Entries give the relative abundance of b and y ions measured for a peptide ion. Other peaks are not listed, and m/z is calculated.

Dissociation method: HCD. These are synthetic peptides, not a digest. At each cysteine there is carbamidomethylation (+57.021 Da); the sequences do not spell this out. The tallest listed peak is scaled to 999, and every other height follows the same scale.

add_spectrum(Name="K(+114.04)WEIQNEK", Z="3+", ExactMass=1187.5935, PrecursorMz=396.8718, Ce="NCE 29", mzs=[147.113, 215.116, 259.632, 276.155, 279.637, 316.174, 390.198, 518.257, 558.267, 631.341, 671.351, 760.384, 946.463], intensities=[450, 120, 40, 220, 20, 90, 849, 809, 849, 999, 80, 480, 40], annotation=["y1", "b2^2", "y4^2", "y2", "b3^2", "y5^2", "y3", "y4", "b3", "y5", "b4", "y6", "y7"])

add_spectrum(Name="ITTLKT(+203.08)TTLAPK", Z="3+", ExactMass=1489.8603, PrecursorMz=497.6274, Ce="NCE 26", mzs=[147.113, 215.139, 244.166, 315.203, 316.187, 428.287, 429.271, 529.334, 531.806, 557.366, 588.348, 630.382, 638.872, 689.395, 934.509, 1175.688], intensities=[50, 260, 999, 120, 20, 20, 40, 50, 40, 20, 280, 50, 220, 230, 10, 20], annotation=["y1", "b2", "y2", "y3", "b3", "y4", "b4", "y5", "y8^2", "b5", "y9^2", "y6", "y10^2", "y11^2", "y7", "y9"])

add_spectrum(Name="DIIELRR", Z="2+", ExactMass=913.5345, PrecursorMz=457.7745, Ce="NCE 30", mzs=[175.119, 229.118, 287.177, 342.202, 343.719, 444.304, 471.245, 573.347, 686.431, 740.430], intensities=[230, 100, 10, 30, 999, 40, 20, 30, 40, 70], annotation=["y1", "b2", "y4^2", "b3", "y5^2", "y3", "b4", "y4", "y5", "b6"])

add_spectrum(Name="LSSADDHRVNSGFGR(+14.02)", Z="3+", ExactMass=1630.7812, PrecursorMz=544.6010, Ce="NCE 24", mzs=[201.123, 453.749, 491.241, 522.278, 579.792, 589.246, 637.305, 651.321, 672.824, 716.340, 759.856], intensities=[130, 60, 40, 300, 110, 20, 230, 30, 200, 999, 679], annotation=["b2", "y8^2", "b9^2", "y9^2", "y10^2", "b6", "y11^2", "y6", "y12^2", "y13^2", "y14^2"])

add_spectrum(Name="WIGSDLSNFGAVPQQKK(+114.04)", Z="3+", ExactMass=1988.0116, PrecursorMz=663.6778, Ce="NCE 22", mzs=[261.156, 300.171, 357.192, 371.714, 389.251, 421.248, 444.224, 485.277, 517.309, 558.812, 645.368, 659.349, 672.335, 715.891, 742.421, 773.405, 816.921, 841.489, 845.431, 873.410, 901.973, 912.526, 969.548, 1020.479, 1077.500, 1148.537, 1247.605], intensities=[30, 150, 10, 569, 20, 70, 20, 20, 20, 10, 20, 30, 30, 30, 999, 20, 40, 60, 709, 30, 60, 20, 50, 10, 50, 180, 60], annotation=["y1", "b2", "b3", "y5^2", "y2", "y6^2", "b4", "y8^2", "y3", "y9^2", "y4", "y11^2", "b6", "y12^2", "y5", "y13^2", "y14^2", "y6", "y15^2", "b8", "y16^2", "y7", "y8", "b9", "b10", "b11", "b12"])

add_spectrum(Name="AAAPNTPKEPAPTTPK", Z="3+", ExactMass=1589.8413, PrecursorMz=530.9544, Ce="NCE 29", mzs=[143.081, 147.113, 214.119, 244.166, 272.160, 345.213, 356.205, 533.301, 543.314, 583.824, 640.846, 689.372, 711.404, 724.891, 751.410, 760.409, 840.446, 1065.594], intensities=[539, 30, 130, 210, 80, 20, 70, 30, 200, 70, 40, 999, 120, 939, 20, 290, 20, 100], annotation=["b2", "y1", "b3", "y2", "y5^2", "y3", "y7^2", "y10^2", "y5", "y11^2", "y12^2", "y13^2", "y7", "y14^2", "b8", "y15^2", "y8", "y10"])

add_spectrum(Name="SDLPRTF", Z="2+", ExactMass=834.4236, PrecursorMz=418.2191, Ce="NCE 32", mzs=[166.086, 203.066, 260.648, 423.235, 520.288, 633.372, 748.399], intensities=[190, 200, 30, 50, 999, 290, 50], annotation=["y1", "b2", "y4^2", "y3", "y4", "y5", "y6"])

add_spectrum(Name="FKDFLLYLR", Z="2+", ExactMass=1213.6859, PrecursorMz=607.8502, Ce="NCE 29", mzs=[175.119, 276.171, 288.203, 391.198, 451.266, 534.316, 538.266, 564.350, 651.350, 677.434, 764.434, 824.503, 927.497, 939.530, 1067.625], intensities=[50, 200, 30, 130, 110, 300, 30, 200, 40, 180, 30, 270, 10, 999, 20], annotation=["y1", "b2", "y2", "b3", "y3", "y8^2", "b4", "y4", "b5", "y5", "b6", "y6", "b7", "y7", "y8"])

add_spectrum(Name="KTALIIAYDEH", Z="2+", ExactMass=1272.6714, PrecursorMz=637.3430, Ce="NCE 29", mzs=[156.077, 230.150, 285.119, 301.187, 400.146, 414.271, 527.355, 563.210, 634.247, 640.439, 711.476, 747.331, 860.415, 874.540, 973.499, 989.567, 1044.536, 1118.609, 1145.584], intensities=[999, 208, 520, 104, 333, 323, 541, 500, 832, 323, 167, 968, 635, 83, 250, 260, 500, 218, 468], annotation=["y1", "b2", "y2", "b3", "y3", "b4", "b5", "y4", "y5", "b6", "b7", "y6", "y7", "b8", "y8", "b9", "y9", "b10", "y10"])

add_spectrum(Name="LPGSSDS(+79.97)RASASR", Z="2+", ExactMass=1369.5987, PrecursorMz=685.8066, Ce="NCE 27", mzs=[175.119, 211.144, 262.151, 333.188, 407.682, 420.220, 491.257, 508.711, 552.227, 557.257, 580.738, 629.265, 647.358, 814.357, 1016.416, 1160.469, 1196.494], intensities=[30, 10, 20, 10, 10, 20, 20, 20, 70, 60, 999, 280, 20, 60, 10, 30, 10], annotation=["y1", "b2", "y2", "y3", "y7^2", "y4", "y5", "y9^2", "y10^2", "b6", "y11^2", "y12^2", "y6", "y7", "y9", "y11", "b12"])

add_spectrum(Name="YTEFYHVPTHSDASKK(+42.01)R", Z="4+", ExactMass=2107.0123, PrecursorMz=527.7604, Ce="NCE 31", mzs=[175.119, 265.118, 316.198, 324.174, 390.207, 417.227, 421.179, 468.916, 473.319, 485.757, 523.271, 536.281, 560.352, 572.294, 584.807, 615.308, 631.389, 634.341, 648.990, 702.871, 746.416, 784.402, 833.448, 841.352, 857.937, 940.420, 970.506, 1168.607], intensities=[70, 160, 90, 20, 90, 130, 90, 180, 30, 330, 190, 120, 90, 260, 999, 440, 150, 400, 689, 200, 160, 170, 360, 60, 160, 20, 50, 210], annotation=["y1", "b2", "y5^2", "y8^3", "y10^3", "y7^2", "b6^2", "y12^3", "y3", "y8^2", "y13^3", "y9^2", "y4", "y14^3", "y10^2", "y15^3", "y5", "y11^2", "y16^3", "y12^2", "y6", "y13^2", "y7", "b6", "y14^2", "b7", "y8", "y10"])